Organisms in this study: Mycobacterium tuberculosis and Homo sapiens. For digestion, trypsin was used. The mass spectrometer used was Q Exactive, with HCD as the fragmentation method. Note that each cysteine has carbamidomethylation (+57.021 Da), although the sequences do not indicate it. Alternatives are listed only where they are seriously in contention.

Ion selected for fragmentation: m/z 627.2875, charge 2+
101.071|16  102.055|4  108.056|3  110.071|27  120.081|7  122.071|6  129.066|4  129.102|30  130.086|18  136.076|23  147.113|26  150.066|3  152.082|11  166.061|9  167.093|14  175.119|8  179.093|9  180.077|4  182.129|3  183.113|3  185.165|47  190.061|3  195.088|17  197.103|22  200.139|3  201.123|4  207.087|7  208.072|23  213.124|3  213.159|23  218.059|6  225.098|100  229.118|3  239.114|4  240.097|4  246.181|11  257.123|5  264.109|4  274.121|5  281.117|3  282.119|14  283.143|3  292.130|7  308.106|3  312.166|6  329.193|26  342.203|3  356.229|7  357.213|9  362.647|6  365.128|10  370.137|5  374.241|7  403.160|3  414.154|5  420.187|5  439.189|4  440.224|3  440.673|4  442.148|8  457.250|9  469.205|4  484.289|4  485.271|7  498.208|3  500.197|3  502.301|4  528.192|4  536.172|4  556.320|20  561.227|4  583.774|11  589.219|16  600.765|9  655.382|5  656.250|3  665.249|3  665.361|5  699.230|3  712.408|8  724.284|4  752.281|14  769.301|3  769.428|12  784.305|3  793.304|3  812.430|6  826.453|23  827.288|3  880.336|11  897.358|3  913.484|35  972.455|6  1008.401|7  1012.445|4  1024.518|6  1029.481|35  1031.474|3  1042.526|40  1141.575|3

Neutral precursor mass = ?
Mass (neutral) 1252.560 Da, computed as (m/z − 1.00728) × 2.

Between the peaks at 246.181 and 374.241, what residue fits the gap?
They sit 128.060 apart, and that matches glutamine (Q) (residue mass 128.059).

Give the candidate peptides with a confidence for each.
SHGCFYQQVK - 99%

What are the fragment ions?
y1: 147.113
y2: 246.181
y3: 374.241
y4: 502.301
y5: 665.361
y6: 812.430
y7: 972.455
y8: 1029.481
y9++: 583.774
b2: 225.098
b3: 282.119
b4: 442.148
b5: 589.219
b6: 752.281
b7: 880.336
b7++: 440.673
b8: 1008.401
y1-H2O: 129.102
y1-NH3: 130.086
y3-H2O: 356.229
y3-NH3: 357.213
y4-H2O: 484.289
y4-NH3: 485.271
y8-NH3: 1012.445
b2-H2O: 207.087
b3-H2O: 264.109
a2: 197.103
a4: 414.154
a5: 561.227
a6: 724.284
int HG-CO: 167.093
int HG: 195.088
int GC: 218.059
int QQ: 257.123
int YQ: 292.130
int CF: 308.106
int GCF: 365.128
int YQQ: 420.187
int GCFY: 528.192
imm Q: 101.071
imm H: 110.071
imm F: 120.081
imm Y: 136.076